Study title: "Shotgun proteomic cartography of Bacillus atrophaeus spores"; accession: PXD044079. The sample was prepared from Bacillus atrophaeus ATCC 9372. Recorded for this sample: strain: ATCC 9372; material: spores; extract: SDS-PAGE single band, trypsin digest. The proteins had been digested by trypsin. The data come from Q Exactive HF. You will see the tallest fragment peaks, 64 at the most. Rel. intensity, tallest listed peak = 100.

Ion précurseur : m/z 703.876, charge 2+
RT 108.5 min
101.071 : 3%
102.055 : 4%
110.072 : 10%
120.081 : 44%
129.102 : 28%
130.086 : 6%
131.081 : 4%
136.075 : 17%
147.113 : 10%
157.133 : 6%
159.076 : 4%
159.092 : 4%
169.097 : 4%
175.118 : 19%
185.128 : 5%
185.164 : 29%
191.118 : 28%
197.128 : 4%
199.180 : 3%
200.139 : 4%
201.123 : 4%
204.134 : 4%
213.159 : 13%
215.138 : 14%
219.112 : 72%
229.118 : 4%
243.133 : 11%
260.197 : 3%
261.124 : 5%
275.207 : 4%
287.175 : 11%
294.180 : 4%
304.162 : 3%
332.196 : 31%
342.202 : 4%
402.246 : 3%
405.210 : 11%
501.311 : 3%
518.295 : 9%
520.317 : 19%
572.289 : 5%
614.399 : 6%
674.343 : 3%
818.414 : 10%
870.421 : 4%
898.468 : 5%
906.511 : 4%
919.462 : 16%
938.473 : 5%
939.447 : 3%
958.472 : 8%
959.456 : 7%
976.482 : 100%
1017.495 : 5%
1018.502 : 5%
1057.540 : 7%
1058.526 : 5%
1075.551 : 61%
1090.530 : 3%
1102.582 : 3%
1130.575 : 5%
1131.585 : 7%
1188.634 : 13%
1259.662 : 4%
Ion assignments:
175.118 → y(1)
304.162 → y(2)
405.210 → y(3)
518.295 → y(4)
818.414 → y(6)
919.462 → y(7)
976.482 → y(8)
1075.551 → y(9)
1188.634 → y(10)
1259.662 → y(11)
219.112 → b(2)
332.196 → b(3)
958.472 → y(8)-H2O
959.456 → y(8)-NH3
1057.540 → y(9)-H2O
1058.526 → y(9)-NH3
191.118 → a(2)
131.081 → int GT-CO
157.133 → int AI-CO
159.076 → int GT
185.128 → int AI
185.164 → int IV-CO
197.128 → int IT-H2O
213.159 → int IV
215.138 → int IT
102.055 → imm(E)
120.081 → imm(F)
159.092 → imm(W)
Proposed peptides: {"FAIVGTNWITER": 0.99}
PTMs: none | Molecular formula: C65H99N17O18 | Explained intensity: 70% | Backbone bonds with an ion: 10 of 11 | Source protein: Enzyme involved in biofilm formation (BATR1942_13405, A0ABM5M0D0) | Residues: 4-15 | Species: Bacillus atrophaeus | Precursor neutral mass: 1405.737 Da | Order taken from the database: N7-W8